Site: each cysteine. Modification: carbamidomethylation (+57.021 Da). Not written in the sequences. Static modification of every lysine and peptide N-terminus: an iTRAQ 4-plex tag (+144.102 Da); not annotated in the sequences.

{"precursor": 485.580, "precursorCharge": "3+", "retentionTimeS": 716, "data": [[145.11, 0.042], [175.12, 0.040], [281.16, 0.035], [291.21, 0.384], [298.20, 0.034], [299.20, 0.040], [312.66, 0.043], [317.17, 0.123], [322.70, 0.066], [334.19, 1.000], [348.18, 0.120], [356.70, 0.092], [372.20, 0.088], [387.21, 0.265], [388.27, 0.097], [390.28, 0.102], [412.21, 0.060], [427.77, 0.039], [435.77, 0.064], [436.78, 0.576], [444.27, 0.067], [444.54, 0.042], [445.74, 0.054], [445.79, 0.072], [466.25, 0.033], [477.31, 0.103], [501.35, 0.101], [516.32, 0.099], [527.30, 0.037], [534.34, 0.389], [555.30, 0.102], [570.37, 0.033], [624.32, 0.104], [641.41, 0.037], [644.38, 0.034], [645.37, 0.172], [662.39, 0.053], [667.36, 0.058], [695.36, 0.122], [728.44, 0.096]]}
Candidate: GAGGPAS[Phospho]AQGSVK
Probability: 99%
Modified residues: phosphorylation on S7 | Theoretical neutral mass: 1453.7170 Da | From protein: Mediator of RNA polymerase II transcription subunit 13 (MED13, Q9UHV7) | Neutral mass: 1453.718 Da
Peaks accounted for: 291.21 [y1], 390.28 [y2], 477.31 [y3], 534.34 [y4], 662.39 [y5], 387.21 [b4], 555.30 [b6], 516.32 [y4-H2O], 644.38 [y5-H2O], 645.37 [y5-NH3], 322.70 [y5-H2O 2+], 466.25 [b5-H2O], 624.32 [b7-H3PO4], 695.36 [b8-H3PO4], 527.30 [a6]

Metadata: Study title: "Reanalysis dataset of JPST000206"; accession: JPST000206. Species sampled: Homo sapiens. The sample: strain: HCT116; material: cells; extract: IMAC phosphopeptide enrichment; itraq mix: metastatic clone (116, 117) and non-metastatic parent clone (114, 115). Cleavage enzyme: trypsin. MS used: LTQ Orbitrap Velos.